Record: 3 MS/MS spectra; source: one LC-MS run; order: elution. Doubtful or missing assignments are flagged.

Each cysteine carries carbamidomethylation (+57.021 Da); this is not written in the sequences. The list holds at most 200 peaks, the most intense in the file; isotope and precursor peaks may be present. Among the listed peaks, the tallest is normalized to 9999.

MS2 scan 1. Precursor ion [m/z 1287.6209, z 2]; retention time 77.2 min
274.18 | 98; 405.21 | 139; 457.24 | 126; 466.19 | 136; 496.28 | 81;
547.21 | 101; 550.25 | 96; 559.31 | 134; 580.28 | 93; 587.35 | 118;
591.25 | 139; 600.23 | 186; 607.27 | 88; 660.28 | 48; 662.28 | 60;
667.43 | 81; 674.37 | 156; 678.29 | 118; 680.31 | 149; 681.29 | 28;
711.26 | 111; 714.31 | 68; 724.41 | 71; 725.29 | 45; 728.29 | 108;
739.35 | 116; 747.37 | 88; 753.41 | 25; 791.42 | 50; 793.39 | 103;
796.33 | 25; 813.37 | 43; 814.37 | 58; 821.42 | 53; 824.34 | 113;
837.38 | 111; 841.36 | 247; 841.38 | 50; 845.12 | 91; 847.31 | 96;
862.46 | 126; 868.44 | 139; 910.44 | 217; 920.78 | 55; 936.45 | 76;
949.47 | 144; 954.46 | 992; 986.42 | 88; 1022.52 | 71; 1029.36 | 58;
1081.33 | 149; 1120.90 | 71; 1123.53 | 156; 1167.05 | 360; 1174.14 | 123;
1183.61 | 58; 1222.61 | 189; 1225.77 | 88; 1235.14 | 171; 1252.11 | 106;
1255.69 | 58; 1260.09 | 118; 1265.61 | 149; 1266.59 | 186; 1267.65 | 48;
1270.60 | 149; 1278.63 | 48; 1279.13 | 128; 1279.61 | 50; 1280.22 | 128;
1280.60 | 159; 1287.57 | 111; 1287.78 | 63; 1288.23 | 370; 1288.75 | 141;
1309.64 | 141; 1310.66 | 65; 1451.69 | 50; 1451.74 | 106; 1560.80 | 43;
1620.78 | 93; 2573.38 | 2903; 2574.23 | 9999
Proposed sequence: IQSDYAYLPDVSVTCSTSDVVVR, probability 90%
Explained peaks: 274.18 (y2); 587.35 (y5); 607.27 (b5); 660.28 (b6-H2O); 674.37 (y6); 678.29 (b6); 824.34 (b7-NH3); 841.36 (b7); 862.46 (y8); 936.45 (b8-H2O); 954.46 (b8); 1123.53 (y10); 1167.05 (y21²⁺); 1222.61 (y11); 1265.61 (b11); 1278.63 (precursor-H2O²⁺); 1279.13 (precursor-NH3²⁺); 1309.64 (y12); 1451.69 (b13); 1620.78 (y15); 2574.23 (precursor)

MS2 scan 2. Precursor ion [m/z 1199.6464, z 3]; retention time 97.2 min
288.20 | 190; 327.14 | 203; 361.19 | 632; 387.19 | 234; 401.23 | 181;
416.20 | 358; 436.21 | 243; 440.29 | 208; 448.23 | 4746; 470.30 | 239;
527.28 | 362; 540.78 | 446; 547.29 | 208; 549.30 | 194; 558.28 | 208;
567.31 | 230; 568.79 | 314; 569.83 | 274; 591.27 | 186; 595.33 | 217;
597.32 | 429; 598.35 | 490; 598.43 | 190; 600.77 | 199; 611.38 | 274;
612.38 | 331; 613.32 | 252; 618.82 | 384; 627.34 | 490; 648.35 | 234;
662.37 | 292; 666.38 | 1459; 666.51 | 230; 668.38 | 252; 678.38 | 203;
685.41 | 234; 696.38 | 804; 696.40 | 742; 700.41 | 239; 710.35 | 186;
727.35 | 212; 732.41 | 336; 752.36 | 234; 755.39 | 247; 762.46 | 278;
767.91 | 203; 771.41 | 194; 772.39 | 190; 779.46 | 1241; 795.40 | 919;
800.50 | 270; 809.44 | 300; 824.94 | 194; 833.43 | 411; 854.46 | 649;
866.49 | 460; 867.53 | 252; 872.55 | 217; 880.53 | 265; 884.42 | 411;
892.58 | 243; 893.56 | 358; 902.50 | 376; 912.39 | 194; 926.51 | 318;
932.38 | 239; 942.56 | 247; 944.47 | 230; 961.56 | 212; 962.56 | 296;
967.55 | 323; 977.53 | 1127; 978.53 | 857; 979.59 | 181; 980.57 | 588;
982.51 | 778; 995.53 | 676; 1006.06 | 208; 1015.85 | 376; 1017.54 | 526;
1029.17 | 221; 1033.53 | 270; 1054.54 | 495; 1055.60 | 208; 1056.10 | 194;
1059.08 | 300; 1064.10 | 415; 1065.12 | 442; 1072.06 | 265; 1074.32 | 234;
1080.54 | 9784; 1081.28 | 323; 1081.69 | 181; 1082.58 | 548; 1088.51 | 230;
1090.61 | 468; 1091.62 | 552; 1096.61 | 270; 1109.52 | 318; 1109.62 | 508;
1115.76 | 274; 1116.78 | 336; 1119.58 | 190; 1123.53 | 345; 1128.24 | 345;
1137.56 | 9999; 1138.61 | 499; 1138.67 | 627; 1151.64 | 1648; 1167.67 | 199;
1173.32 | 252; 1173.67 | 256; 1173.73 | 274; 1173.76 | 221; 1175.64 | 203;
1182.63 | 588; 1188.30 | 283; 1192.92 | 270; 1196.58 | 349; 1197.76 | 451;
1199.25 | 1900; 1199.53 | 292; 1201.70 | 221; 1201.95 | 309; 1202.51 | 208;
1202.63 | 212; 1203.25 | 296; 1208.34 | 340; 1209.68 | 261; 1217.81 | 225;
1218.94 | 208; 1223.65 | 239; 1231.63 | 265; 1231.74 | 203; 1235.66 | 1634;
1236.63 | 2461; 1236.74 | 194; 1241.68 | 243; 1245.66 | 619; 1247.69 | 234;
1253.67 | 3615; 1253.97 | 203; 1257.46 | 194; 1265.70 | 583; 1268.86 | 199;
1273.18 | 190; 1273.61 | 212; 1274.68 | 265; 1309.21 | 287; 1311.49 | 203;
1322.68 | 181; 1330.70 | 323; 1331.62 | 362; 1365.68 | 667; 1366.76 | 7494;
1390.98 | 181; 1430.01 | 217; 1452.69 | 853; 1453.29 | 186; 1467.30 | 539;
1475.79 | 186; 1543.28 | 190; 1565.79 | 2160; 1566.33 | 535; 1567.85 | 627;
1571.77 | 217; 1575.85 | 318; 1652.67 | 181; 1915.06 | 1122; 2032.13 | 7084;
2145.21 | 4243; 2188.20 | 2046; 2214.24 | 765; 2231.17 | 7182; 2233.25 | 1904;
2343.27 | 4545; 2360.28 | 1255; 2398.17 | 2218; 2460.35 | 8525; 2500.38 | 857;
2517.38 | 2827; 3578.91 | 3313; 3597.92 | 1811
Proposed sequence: TPSTPLVGTQATVIPAPTSLVISEVGPSTFTVSWR, probability 80% or PTSTPLVGTQATVIPAPTSLVISEVGPSTFTVSWR, probability 10%
These differ by one swap of neighbours.
Explained peaks (first sequence): 361.19 (y2); 387.19 (b4); 448.23 (y3); 540.78 (y9²⁺); 547.29 (y4); 567.31 (PAPTSL internal); 597.32 (b6); 611.38 (PTSLVI internal); 618.82 (y11²⁺); 678.38 (b7-H2O); 795.40 (y6); 854.46 (b9); 982.51 (b10); 1080.54 (y9); 1137.56 (y10); 1235.66 (b13-H2O); 1236.63 (y11); 1253.67 (b13); 1365.68 (y12); 1366.76 (b14); 1452.69 (y13); 1565.79 (y14); 1915.06 (b20-H2O); 2032.13 (b21); 2145.21 (b22); 2214.24 (b23-H2O); 2231.17 (y21); 2343.27 (b24-H2O); 2460.35 (b25); 2517.38 (b26)

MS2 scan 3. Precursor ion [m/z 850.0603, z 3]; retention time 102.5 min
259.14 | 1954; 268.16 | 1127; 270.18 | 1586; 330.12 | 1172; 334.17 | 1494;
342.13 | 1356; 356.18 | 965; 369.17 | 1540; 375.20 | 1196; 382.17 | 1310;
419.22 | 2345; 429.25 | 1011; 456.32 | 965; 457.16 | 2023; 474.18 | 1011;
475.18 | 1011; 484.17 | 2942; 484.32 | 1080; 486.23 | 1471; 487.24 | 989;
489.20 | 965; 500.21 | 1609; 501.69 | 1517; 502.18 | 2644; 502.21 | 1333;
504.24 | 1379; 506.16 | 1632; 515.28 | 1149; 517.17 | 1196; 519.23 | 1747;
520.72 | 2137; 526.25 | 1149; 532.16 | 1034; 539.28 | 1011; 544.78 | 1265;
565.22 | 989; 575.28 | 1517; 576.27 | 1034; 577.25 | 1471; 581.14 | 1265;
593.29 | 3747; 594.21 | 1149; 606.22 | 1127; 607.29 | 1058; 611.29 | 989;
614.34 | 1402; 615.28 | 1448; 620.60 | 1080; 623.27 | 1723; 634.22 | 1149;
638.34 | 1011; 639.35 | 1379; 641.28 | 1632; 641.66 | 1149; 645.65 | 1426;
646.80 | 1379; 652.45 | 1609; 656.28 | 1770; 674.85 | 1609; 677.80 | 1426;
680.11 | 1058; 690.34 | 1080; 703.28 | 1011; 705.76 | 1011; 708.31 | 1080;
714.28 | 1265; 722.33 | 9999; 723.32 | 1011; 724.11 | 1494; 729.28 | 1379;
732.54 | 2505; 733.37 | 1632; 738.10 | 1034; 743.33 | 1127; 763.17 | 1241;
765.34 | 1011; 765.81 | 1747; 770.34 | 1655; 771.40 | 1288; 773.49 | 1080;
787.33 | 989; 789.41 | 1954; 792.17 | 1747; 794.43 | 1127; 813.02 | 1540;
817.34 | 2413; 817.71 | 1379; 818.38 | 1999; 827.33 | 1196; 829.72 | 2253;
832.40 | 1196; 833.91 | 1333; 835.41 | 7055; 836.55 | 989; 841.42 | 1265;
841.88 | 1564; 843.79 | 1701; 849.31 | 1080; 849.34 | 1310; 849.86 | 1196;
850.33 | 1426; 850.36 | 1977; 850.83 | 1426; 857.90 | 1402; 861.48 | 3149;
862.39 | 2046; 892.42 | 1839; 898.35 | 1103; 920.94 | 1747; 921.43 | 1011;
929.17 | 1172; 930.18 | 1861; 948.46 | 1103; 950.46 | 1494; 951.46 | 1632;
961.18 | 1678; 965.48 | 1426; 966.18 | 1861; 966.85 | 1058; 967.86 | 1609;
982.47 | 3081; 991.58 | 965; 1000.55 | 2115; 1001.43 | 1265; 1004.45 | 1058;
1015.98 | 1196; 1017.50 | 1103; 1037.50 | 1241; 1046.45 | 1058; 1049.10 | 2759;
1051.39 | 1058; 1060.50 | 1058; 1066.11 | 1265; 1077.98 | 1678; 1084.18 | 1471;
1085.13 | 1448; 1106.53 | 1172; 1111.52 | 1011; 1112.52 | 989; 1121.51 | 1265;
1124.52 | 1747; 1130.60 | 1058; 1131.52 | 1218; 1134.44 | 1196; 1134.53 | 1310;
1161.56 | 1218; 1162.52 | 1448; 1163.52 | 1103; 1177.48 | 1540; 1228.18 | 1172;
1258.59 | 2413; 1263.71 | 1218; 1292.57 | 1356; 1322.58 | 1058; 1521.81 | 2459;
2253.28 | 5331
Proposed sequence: GDDDVFVSVENIFEFLESSSNAK, probability 90%
Explained peaks: 334.17 (FVS internal); 375.20 (NIF internal); 419.22 (y4); 474.18 (a5); 502.18 (b5); 575.28 (y6-H2O); 576.27 (y6-NH3); 593.29 (y6); 722.33 (y7); 817.34 (b8-H2O); 818.38 (y8-NH3); 835.41 (y8); 892.42 (y16-NH3²⁺); 950.46 (y17²⁺); 982.47 (y9); 1111.52 (y10); 1112.52 (y10 iso1); 1177.48 (b11); 1258.59 (y11)

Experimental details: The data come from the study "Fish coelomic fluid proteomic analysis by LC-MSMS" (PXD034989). Enzymatic digestion was performed using trypsin. The experiment used timsTOF Pro as its mass spectrometer.